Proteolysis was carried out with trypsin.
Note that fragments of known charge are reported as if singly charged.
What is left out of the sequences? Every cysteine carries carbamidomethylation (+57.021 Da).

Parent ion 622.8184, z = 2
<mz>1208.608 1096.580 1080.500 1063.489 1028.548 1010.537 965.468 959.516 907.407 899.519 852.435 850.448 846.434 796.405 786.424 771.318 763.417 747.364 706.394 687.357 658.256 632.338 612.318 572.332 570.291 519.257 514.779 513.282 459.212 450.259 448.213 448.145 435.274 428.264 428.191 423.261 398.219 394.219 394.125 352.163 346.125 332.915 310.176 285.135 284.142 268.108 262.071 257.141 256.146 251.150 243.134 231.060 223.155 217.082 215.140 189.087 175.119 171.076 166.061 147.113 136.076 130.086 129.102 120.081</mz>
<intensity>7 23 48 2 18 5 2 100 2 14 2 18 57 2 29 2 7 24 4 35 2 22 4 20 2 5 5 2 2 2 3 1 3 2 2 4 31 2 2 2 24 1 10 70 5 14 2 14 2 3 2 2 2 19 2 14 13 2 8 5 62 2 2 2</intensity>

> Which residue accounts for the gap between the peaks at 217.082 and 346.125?
A gap of 129.043 fits glutamate (E), residue mass 129.043.

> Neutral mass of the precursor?
The calculation (m/z − 1.00728) × 2 returns 1243.622 Da.

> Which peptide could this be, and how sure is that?
SEELVDHFIR
Certainty: 0.99
Other possibilities: nothing close

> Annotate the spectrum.
120.08 F immonium | 175.12 y1 | 189.09 a2 | 217.08 b2 | 346.13 b3 | 352.16 int(VDH) | 398.22 int(HFI) | 435.27 y3 | 450.26 y7++ | 459.21 b4 | 514.78 y8++ | 570.29 y9-H2O++ | 572.33 y4 | 687.36 y5 | 786.42 y6 | 899.52 y7 | 1010.54 y8-H2O | 1028.55 y8

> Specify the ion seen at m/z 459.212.
The m/z 459.212 peak is b4, meaning the first 4 residues (SEEL), charge 1+.